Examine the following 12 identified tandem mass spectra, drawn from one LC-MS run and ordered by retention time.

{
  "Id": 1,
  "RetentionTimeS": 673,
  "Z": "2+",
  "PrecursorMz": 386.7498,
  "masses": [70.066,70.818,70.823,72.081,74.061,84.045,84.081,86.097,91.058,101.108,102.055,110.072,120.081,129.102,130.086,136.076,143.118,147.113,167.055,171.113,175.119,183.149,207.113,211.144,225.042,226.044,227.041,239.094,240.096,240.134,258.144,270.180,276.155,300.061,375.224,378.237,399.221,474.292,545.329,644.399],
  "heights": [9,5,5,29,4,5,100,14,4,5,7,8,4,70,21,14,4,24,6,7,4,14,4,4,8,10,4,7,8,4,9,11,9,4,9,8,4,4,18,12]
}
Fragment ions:
ion	m/z
y1 +K	147.113
y2 +E	276.155
y3 +V	375.224
y4 +V	474.292
y5 +A	545.329
y6 +V	644.399
y1-H2O	129.102
y1-NH3	130.086
y2-H2O	258.144
b2-NH3	211.144
a1	101.108
precursor-NH3++	378.237
internal VAV	270.180
internal AVVE	399.221
immonium V	72.081
immonium E-H2O	84.045
immonium K-NH3	84.081
immonium E	102.055
Sequence: KVAVVEK
Estimated probability: 99%
Bonds covered: 6 of 6 | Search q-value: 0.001

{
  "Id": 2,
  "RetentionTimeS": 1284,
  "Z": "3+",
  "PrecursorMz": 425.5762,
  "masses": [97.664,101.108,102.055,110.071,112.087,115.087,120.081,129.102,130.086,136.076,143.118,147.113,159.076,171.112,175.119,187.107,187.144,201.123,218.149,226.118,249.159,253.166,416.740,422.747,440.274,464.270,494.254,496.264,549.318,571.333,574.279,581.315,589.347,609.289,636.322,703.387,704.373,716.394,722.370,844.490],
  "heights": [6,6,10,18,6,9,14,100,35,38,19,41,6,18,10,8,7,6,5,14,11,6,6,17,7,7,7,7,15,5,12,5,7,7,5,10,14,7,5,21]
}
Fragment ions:
ion	m/z
y1 +K	147.113
y3 +HR	440.274
y7	844.490
y7++	422.747
y8++ +M[+15.9949]	496.264
y10++ +GI	581.315
b2 +IG	171.112
b7	722.370
y1-H2O	129.102
y1-NH3	130.086
y8-CH4SO++	464.270
y10-CH4SO++	549.318
a2	143.118
immonium K	101.108
immonium H	110.071
immonium R-NH3	112.087
Sequence: IGIM[+15.9949]PGHIHRK
Estimated probability: 99%
Bonds covered: 7 of 10 | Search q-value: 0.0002

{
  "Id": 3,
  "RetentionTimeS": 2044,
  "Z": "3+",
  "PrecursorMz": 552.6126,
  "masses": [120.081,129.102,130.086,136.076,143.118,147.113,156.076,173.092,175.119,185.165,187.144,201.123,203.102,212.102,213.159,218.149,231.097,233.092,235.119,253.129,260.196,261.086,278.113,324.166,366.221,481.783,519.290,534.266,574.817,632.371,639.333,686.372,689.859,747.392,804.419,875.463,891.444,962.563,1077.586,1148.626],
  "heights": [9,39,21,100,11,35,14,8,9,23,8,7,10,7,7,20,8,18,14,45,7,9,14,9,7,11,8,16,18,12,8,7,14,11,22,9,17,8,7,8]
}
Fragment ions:
ion	m/z
y1 +K	147.113
y2 +A	218.149
y9	962.563
y9++	481.783
y10 +D	1077.586
y11 +A	1148.626
y11++	574.817
y12++ +E	639.333
y13++ +T	689.859
b2 +YN	278.113
y1-H2O	129.102
y1-NH3	130.086
y2-NH3	201.123
b2-NH3	261.086
internal TA	173.092
internal TT	203.102
internal TE	231.097
immonium Y	136.076
Sequence: YNTEADTTARTTLAK
Estimated probability: 99%
Bonds covered: 7 of 14 | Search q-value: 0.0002

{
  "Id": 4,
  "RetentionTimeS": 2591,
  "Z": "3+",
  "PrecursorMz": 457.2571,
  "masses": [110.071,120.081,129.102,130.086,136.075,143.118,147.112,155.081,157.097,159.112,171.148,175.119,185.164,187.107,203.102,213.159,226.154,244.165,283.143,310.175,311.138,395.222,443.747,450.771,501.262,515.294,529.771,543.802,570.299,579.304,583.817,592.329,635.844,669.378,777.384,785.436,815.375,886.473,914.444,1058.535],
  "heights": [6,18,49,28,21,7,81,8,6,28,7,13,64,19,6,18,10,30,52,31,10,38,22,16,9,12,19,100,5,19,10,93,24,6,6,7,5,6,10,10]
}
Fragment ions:
ion	m/z
y1 +K	147.112
y2 +P	244.165
y6	785.436
y7++ +T	443.747
y8++ +D	501.262
y9 +G	1058.535
y9++	529.771
y10++ +V	579.304
b2 +LV	213.159
y1-H2O	129.102
y1-NH3	130.086
y2-H2O	226.154
y10-H2O++	570.299
a2	185.164
immonium H	110.071
immonium F	120.081
Sequence: LVVGDTTFRHPK
Estimated probability: 99%
Bonds covered: 7 of 11 | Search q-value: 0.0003

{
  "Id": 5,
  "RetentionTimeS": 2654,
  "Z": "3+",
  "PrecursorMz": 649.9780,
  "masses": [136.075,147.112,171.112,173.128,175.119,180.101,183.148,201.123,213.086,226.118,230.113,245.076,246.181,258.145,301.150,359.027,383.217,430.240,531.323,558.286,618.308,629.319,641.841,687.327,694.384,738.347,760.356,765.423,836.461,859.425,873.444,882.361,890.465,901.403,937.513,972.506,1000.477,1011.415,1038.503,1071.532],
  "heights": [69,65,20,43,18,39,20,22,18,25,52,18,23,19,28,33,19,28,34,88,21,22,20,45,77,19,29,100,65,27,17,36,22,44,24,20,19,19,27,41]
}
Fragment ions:
ion	m/z
y1 +K	147.112
y4 +VRE	531.323
y5 +Y	694.384
y6 +A	765.423
y6++	383.217
y7 +A	836.461
y8 +T	937.513
b7	882.361
b8 +E	1011.415
b15++	901.403
y2-H2O	258.145
internal DE	245.076
immonium Y	136.075
Sequence: KYEQSMDETAAYVREK
Estimated probability: 90%
Bonds covered: 7 of 15 | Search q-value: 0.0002

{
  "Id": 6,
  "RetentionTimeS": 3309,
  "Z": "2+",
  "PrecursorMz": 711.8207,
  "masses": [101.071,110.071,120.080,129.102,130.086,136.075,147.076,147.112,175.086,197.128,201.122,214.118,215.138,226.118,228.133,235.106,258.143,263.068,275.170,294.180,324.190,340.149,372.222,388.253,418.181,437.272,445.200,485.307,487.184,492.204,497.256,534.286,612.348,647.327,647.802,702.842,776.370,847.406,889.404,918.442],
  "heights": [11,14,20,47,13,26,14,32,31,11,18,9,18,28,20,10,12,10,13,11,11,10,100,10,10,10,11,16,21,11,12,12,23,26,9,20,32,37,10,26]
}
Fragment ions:
ion	m/z
y1 +Q	147.076
y6	647.327
y7 +E	776.370
y8 +A	847.406
y9 +A	918.442
b3-H2O	340.149
b4-H2O	487.184
a2	215.138
immonium Q	101.071
Sequence: ELDM[+15.9949]AAEAMRAAQ
Estimated probability: 90%
Bonds covered: 5 of 12 | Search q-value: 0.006

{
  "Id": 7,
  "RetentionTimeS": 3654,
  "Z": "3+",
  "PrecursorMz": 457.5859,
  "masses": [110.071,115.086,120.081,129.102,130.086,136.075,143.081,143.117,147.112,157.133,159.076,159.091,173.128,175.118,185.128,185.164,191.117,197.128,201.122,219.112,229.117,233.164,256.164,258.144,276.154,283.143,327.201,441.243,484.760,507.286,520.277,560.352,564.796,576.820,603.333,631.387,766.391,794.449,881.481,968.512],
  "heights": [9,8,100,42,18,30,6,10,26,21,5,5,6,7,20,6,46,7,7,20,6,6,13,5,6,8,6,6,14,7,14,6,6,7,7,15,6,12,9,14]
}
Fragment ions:
ion	m/z
y1 +K	147.112
y5	560.352
y6 +A	631.387
y7 +Y	794.449
y8 +S	881.481
y8++	441.243
y9 +S	968.512
y9++	484.760
y10++ +A	520.277
y11++ +L	576.820
b2 +AF	219.112
y1-H2O	129.102
y1-NH3	130.086
a2	191.117
internal LA-CO	157.133
internal AS	159.076
internal LA	185.128
immonium F	120.081
immonium Y	136.075
Sequence: AFLASSYASRGLK
Estimated probability: 99%
Bonds covered: 8 of 12 | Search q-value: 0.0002

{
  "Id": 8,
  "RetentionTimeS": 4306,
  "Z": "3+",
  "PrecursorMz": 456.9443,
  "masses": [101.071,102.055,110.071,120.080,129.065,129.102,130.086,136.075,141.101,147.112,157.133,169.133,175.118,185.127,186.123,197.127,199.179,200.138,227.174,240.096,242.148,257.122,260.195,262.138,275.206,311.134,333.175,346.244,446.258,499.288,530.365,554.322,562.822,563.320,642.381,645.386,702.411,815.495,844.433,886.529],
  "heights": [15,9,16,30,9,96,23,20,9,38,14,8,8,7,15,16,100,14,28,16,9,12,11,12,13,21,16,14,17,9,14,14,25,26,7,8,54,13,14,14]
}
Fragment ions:
ion	m/z
y1 +K	147.112
y2 +K	275.206
y3 +A	346.244
y5 +AL	530.365
y6 +D	645.386
y7 +G	702.411
y8 +I	815.495
y9 +A	886.529
b2 +LI	227.174
b5 +QQA	554.322
y1-H2O	129.102
y1-NH3	130.086
y10-NH3++	499.288
y11-H2O++	562.822
y11-NH3++	563.320
a2	199.179
internal AI-CO	157.133
internal AI	185.127
internal AK	200.138
internal IQ	242.148
internal QQ	257.122
immonium Q	101.071
Sequence: LIQQAIGDALAKK
Estimated probability: 99%
Bonds covered: 9 of 12 | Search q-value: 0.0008

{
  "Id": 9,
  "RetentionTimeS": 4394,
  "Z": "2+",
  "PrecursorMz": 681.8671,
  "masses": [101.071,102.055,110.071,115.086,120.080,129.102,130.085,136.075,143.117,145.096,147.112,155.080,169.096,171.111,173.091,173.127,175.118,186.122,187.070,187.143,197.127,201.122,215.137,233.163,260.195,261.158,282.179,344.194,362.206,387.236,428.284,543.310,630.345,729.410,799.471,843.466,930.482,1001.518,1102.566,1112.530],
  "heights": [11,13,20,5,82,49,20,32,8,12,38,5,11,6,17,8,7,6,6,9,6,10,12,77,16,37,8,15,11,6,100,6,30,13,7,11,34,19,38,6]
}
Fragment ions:
ion	m/z
y1 +K	147.112
y2 +L	260.195
y4 +PA	428.284
y5 +D	543.310
y6 +S	630.345
y7 +V	729.410
y9 +SN	930.482
y10 +A	1001.518
y11 +T	1102.566
b2 +FL	261.158
b3 +T	362.206
y1-H2O	129.102
y1-NH3	130.085
b3-H2O	344.194
a2	233.163
internal TA-CO	145.096
internal TA-H2O	155.080
internal PA	169.096
internal TA	173.091
internal LT-CO	187.143
internal LT-H2O	197.127
internal LT	215.137
internal PAL	282.179
immonium F	120.080
Sequence: FLTASNVSDPALK
Estimated probability: 99%
Bonds covered: 9 of 12 | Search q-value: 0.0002

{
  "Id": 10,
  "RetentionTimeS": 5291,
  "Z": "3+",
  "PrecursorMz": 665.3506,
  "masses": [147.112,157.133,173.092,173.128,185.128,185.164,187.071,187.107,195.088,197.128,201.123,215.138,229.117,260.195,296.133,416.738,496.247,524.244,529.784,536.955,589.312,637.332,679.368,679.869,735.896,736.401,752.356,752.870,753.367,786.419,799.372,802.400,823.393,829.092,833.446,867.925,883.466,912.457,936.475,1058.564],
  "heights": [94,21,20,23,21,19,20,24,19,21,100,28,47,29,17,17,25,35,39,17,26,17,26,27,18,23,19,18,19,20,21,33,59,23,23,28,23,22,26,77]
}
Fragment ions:
ion	m/z
y1 +K	147.112
y2 +L	260.195
y7++	416.738
y9 +PE	1058.564
y9++	529.784
y13++	735.896
y16++ +TGH	883.466
y16+++	589.312
b2 +DL	229.117
b5 +TGH	524.244
b6 +I	637.332
b7 +D	752.356
b8 +A	823.393
b9 +L	936.475
b14++	752.870
b15++ +V	802.400
b16++ +M	867.925
a2	201.123
a5	496.247
internal AL-CO	157.133
internal AL	185.128
internal DA	187.071
internal GH	195.088
internal LT-H2O	197.128
internal LT	215.138
internal TGH	296.133
y13++ M+1	736.401
b14++ M+1	753.367
Sequence: DLTGHIDALPEGREVMLK
Estimated probability: 99%
Bonds covered: 11 of 17 | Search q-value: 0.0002

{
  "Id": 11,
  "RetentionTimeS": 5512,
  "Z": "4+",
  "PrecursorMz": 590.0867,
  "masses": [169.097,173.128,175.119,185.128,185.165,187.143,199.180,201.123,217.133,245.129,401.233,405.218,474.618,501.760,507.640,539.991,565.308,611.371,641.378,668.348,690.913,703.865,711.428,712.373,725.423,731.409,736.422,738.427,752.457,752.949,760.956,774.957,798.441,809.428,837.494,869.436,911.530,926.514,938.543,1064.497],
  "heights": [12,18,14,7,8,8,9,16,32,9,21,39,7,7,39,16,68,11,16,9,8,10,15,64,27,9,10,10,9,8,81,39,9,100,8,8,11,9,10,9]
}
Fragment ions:
ion	m/z
y1 +R	175.119
y5	565.308
y6 +F	712.373
y7 +P	809.428
y7++	405.218
b3 +RLM	401.233
b3++	201.123
b5 +PL	611.371
b8 +TVD	926.514
b11++ +RAK	641.378
b13++ +PA	725.423
b14++ +V	774.957
internal PA	169.097
internal PF-CO	217.133
internal PF	245.129
Sequence: RLMPLTVDRAKPAVPFGGIYR
Estimated probability: 90%
Bonds covered: 9 of 20 | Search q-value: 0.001

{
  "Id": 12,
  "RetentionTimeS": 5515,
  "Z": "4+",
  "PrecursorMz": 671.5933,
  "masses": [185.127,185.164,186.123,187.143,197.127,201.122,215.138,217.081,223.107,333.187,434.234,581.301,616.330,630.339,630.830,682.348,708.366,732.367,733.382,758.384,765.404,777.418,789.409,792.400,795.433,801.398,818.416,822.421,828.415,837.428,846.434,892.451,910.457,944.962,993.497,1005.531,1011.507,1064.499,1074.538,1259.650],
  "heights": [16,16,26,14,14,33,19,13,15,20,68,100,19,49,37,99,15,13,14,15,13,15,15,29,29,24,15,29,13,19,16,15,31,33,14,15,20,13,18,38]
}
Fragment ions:
ion	m/z
y3 +ASR	333.187
y4 +T	434.234
y5 +F	581.301
y6 +T	682.348
y7 +L	795.433
y8 +D	910.457
y9 +T	1011.507
y17++	846.434
b2 +GK	186.123
b12	1259.650
b16++	801.398
b19++ +ATD	944.962
y7-H2O	777.418
y8-H2O	892.451
y9-H2O	993.497
y17-H2O++	837.428
b16-H2O++	792.400
b17-NH3++	828.415
internal LT-CO	187.143
internal PV	197.127
internal LT	215.138
internal TD	217.081
Sequence: GKLDGYAMRAPVPTGSATDLTFTASR
Estimated probability: 90%
Bonds covered: 11 of 25 | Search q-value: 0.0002

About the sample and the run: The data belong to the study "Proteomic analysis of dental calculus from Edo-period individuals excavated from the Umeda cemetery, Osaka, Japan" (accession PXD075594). Palaeoproteomic analysis of dental calculus from premodern commoners buried in an urban cemetery, used to identify dietary proteins and assess the accessibility of food items. Calculus from each individual was extracted separately, and EDTA and pellet fractions were analysed by LC-MS/MS alongside bone collagen stable isotope analysis. Sample details: organism: Homo sapiens; material: dental calculus (archaeological). Digestion enzyme: trypsin. Acquired on Q Exactive Plus with HCD.